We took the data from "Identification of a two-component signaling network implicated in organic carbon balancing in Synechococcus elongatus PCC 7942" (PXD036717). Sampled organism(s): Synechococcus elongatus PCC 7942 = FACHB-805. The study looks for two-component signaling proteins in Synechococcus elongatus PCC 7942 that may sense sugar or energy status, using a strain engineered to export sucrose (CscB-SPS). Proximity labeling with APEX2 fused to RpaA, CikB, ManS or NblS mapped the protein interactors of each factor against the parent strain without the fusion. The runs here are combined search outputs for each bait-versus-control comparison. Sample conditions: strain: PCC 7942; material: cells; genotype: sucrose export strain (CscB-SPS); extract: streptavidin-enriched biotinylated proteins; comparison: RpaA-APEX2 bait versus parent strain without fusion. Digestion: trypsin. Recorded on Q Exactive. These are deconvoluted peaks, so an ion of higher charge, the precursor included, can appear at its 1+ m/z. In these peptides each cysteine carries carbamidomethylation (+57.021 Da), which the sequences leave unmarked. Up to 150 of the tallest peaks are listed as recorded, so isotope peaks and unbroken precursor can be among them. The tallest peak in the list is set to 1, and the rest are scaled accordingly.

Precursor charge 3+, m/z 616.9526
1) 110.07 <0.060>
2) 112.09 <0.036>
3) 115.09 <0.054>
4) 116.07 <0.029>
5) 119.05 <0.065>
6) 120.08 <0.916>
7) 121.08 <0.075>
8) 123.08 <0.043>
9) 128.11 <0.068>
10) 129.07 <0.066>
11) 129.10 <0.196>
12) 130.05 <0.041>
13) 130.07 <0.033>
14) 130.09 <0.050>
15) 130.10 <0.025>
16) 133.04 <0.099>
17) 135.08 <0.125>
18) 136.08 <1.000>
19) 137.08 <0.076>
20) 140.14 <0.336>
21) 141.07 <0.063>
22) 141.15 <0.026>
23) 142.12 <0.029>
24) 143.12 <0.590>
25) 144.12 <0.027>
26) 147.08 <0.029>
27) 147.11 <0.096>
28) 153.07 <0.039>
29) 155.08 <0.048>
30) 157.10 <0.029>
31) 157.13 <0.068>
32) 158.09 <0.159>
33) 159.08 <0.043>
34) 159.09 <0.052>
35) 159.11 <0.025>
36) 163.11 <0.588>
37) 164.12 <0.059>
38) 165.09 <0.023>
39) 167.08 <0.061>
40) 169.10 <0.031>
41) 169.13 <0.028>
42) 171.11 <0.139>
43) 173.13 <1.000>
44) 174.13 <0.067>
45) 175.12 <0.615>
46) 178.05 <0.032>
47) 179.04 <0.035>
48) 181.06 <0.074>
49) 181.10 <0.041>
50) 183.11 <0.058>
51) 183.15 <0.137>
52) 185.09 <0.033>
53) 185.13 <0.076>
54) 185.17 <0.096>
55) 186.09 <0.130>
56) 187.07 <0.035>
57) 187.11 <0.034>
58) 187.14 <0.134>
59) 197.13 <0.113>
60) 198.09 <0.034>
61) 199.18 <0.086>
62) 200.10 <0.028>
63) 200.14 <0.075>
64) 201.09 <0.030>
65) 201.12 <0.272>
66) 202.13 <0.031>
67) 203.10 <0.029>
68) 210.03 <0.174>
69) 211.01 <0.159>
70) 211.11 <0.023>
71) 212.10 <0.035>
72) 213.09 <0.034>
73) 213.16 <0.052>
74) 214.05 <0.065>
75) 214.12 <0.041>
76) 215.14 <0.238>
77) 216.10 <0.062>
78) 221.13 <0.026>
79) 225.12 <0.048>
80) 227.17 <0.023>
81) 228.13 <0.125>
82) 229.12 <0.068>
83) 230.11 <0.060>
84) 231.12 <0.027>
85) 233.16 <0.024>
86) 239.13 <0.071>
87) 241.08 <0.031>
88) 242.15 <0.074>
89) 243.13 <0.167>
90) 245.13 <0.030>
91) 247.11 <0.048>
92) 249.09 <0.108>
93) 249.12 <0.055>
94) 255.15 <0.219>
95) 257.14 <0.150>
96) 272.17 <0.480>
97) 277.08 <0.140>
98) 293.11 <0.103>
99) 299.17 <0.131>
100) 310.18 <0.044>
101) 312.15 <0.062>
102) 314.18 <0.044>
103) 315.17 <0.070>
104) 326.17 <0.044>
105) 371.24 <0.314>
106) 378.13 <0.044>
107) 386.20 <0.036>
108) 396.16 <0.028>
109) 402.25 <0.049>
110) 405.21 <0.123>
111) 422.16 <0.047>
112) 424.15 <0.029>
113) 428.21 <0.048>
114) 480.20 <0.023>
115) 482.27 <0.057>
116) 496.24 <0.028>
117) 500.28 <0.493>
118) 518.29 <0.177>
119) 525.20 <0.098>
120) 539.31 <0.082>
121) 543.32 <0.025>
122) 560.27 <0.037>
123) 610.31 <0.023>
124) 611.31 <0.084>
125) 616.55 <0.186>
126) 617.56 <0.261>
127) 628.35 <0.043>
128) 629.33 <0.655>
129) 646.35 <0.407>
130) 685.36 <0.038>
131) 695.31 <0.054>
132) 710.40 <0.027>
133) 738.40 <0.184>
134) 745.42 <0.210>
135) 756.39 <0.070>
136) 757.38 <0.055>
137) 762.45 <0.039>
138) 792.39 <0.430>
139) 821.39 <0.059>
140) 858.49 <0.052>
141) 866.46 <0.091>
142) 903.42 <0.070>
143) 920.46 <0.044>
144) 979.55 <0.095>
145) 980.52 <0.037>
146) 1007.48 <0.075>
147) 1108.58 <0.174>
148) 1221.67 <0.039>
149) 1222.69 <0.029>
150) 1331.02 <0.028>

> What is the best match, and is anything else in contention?
GIFTM(+15.99)EFSQYEEVPR (confidence 99%)

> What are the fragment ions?
175.12 is y1 +R, 272.17 is y2 +P, 371.24 is y3 +V, 500.28 is y4 +E, 629.33 is y5 +E, 315.17 is y5²⁺, 792.39 is y6 +Y, 1007.48 is y8 +SQ, 171.11 is b2 +GI, 695.31 is b6, 158.09 is y1-NH3, 255.15 is y2-NH3, 482.27 is y4-H2O, 611.31 is y5-H2O, 903.42 is y7-NH3, 143.12 is a2, 169.13 is internal-VP-CO, 197.13 is internal-VP, 198.09 is internal-SQ-H2O, 201.12 is internal-EV-CO, 211.11 is internal-EV-H2O, 216.10 is internal-SQ, 221.13 is internal-FT-CO, 229.12 is internal-EV, 231.12 is internal-FT-H2O, 249.09 is internal-TM(+15.99), 249.12 is internal-FT, 277.08 is internal-M(+15.99)E, 293.11 is internal-YE, 326.17 is internal-EVP, 378.13 is internal-TM(+15.99)E, 396.16 is internal-FTM(+15.99), 422.16 is internal-YEE, 424.15 is internal-M(+15.99)EF, 525.20 is internal-FTM(+15.99)E, 112.09 is immonium R-NH3, 120.08 is immonium F, 136.08 is immonium Y, 121.08 is immonium F iso1, 137.08 is immonium Y iso1, 144.12 is a2 iso1, 202.13 is internal-EV-CO iso1

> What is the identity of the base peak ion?
m/z 136.08 is labelled immonium Y, which refers to the immonium ion of tyrosine.

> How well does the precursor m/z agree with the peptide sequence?
A theoretical m/z of 616.9539 puts the error at -2.2 ppm.